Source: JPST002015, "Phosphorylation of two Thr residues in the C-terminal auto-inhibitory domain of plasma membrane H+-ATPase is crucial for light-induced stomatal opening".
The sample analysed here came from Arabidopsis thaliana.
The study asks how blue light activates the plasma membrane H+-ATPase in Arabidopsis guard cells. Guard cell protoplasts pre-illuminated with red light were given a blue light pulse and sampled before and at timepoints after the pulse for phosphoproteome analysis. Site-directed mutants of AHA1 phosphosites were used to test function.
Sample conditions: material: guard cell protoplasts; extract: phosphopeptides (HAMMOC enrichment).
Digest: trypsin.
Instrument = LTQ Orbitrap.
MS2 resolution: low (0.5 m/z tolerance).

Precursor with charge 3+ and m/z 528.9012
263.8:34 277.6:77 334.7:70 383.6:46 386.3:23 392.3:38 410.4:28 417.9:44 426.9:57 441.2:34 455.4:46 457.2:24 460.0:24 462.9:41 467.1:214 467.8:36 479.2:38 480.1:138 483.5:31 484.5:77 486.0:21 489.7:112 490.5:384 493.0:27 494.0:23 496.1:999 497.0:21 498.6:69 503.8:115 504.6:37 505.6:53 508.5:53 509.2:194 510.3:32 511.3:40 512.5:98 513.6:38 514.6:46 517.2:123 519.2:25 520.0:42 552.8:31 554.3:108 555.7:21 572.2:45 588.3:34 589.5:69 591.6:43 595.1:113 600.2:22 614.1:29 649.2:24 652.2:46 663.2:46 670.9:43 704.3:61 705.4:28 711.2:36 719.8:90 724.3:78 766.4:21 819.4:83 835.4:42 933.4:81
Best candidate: RTQS[Phospho]VNDDEEALK
Confidence: 85%
Other candidates: RT[Phospho]QSVNDDEEALK, probability 10%
Same sequence; the site is what is uncertain.
Chemical formula: C60H102N19O29P
Theoretical neutral mass: 1583.6828 Da
Error: -0.7 ppm
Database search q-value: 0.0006
Order not shown by the fragments: R1-Q3, E9-L12
Ions assigned, assuming the first: 496.1 -> precursor-H3PO4+++; 490.5 -> b(8)-NH3++; 467.1 -> y(8)++; 517.2 -> y(9)++; 489.7 -> b(8)-H2O++; 554.3 -> b(5)-H3PO4 or b(9)-H2O++; 719.8 -> b(12)++; 819.4 -> y(7); 933.4 -> y(8); 334.7 -> b(6)-H3PO4++; 589.5 -> y(5); 704.3 -> y(6); 652.2 -> b(5); 670.9 -> b(12)-H3PO4++; 392.3 -> b(7)-H3PO4++; 705.4 -> y(6) iso1; 386.3 -> b(3); 766.4 -> b(6)